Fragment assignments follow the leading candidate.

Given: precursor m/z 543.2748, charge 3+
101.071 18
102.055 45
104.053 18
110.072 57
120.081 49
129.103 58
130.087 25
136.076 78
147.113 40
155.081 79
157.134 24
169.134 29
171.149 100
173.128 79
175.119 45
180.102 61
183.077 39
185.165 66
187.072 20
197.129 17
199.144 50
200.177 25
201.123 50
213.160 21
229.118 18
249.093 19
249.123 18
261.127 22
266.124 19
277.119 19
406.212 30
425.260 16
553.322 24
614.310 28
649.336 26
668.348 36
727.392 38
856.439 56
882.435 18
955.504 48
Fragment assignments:
  171.149 a2
  110.072 Imm-H
  199.144 b2
  175.119 y1
  668.348 y6
  553.322 y5
  266.124 int. GAH
  104.053 Imm-M
  425.260 y3
Hits: {"VVIM[Oxidation]TDADVDGAHIR": 0.90}
Elemental formula: C68H114N20O24S
Calculated mass: 1626.8036 Da
Intensity explained: 24%
Cleavages seen: 5 of 14
Protein match: DNA gyrase subunit B (gyrB, P05652)
Residues: 496-510
Protein's organism: Bacillus subtilis
Precursor neutral mass: 1626.803 Da
Residues the ladder does not order: I3-V9, G11-A12, H13-I14
Probable second peptide in the scan: QAEGSSIVELAHQMK, 3+, precursor 543.28. Ions: y1 147.113, y3 406.212, y5 614.310, y6 727.392, y7 856.439, y8 955.504

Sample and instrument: The sample material stems from Bacillus subtilis subsp. subtilis str. 168. The sample: strain: 168. Proteolysis was carried out with trypsin. Instrument: Q Exactive.